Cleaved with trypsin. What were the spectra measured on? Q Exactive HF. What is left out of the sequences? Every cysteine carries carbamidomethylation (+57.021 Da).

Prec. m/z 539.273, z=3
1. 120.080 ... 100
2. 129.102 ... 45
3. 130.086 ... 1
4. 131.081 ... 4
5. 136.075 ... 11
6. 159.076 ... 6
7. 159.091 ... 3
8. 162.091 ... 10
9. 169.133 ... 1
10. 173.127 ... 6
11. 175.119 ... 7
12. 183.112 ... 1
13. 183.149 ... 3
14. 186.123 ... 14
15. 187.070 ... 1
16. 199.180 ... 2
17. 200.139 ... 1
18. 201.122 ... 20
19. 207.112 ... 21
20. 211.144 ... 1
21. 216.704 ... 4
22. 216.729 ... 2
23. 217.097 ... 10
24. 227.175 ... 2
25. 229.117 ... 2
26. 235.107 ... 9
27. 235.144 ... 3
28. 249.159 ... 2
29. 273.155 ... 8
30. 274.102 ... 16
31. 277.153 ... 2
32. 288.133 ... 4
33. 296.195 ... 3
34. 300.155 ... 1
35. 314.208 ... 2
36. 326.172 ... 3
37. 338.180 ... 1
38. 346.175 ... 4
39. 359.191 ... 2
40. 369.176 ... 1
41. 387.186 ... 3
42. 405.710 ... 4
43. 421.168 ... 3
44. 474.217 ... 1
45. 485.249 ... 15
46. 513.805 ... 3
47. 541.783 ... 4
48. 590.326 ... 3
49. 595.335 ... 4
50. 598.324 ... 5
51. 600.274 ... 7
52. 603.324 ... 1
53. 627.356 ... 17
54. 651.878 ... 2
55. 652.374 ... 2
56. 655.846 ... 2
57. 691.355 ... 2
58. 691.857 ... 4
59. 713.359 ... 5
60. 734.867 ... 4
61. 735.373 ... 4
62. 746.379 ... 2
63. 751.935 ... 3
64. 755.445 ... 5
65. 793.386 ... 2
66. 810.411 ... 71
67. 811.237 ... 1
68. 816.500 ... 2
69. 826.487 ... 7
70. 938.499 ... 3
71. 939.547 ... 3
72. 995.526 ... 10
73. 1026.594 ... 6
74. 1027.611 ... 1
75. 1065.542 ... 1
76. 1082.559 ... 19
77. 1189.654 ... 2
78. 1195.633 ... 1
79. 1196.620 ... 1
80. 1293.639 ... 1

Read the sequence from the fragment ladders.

The precursor sits at m/z 539.273 with charge 3+, so the neutral mass is 1614.797 Da.

From the C-terminus, the y series, with water plus one proton (19.018) as its origin:
y1 175.119: +156.101 = R
y2 338.180: +163.061 = Y
y3 485.249: +147.069 = F
y4 600.274: +115.025 = D
y5 713.359: +113.085 = L/I
y6 810.411: +97.052 = P
y7 938.499: +128.088 = K
y8 995.526: +57.027 = G
y9 1082.559: +87.033 = S
y10 1195.633: +113.074 = L/I
The last y ion falls 420.17 short of MH+, which corresponds to an unread stretch

b-ion series, N-terminus onward, starting at 1.007 (a proton):
b2 235.107: +234.100 = maybe A + Y, or F + S, or H + P; order not shown
b? 421.168: +186.061 = maybe W, or A + D, or E + G; order not shown

These singly charged ions give only part of the sequence: <234.100><186.061>LSGKPLDFYR. Each L may be isoleucine.

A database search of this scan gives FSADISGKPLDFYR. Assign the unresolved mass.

234.100 = FS (calculated 234.100)
186.061 = AD (calculated 186.064)
Whole peptide: calculated 1614.804 Da, measured 1614.797.

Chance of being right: 0.99
Peak labels: imm F at 120.080; y(6) at 810.411; a(2) at 207.112; IS internal at 201.122; y(9) at 1082.559; SAD internal at 274.102; y(3) at 485.249; GK internal at 186.123; imm Y at 136.075; y(8) at 995.526; b(2)-H2O at 217.097; b(2) at 235.107; SGK internal at 273.155; y(1) at 175.119; y(4) at 600.274; IS-CO internal at 173.127; SA internal at 159.076; y(5) at 713.359; y(10)++ at 598.324; y(13)++ M+1 at 735.373; y(13)++ at 734.867; y(6)++ at 405.710; SA-CO internal at 131.081; y(9)++ at 541.783; b(3)-H2O at 288.133; y(7) at 938.499; b(4) at 421.168; PL-CO internal at 183.149; SADI internal at 387.186; DI internal at 229.117; y(6)-NH3 at 793.386; y(12)++ at 691.355; ADI internal at 300.155; y(10) at 1195.633; AD internal at 187.070; IS-H2O internal at 183.112; PL internal at 211.144; y(2) at 338.180; y(11)-NH3 at 1293.639